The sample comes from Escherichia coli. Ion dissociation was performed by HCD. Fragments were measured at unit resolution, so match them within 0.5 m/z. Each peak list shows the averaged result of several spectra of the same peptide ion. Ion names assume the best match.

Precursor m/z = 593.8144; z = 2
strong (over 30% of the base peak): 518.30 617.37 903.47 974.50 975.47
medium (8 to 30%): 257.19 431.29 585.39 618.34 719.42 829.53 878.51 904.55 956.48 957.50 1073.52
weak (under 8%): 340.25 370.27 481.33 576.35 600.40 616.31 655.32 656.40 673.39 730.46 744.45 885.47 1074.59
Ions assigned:
y4+	431.29
y5+	518.30
y6+	617.37
y9+	903.47
y10+	974.50
y11+	1073.52
y10-H2O+ or b10-H2O+	956.48
y6+ M+1	618.34
y9+ M+1	904.55
y10+ M+1	975.47
y11+ M+1	1074.59
Best match: IVAGQTVSFAGH
How sure: 99%
Formula: C53H83N15O16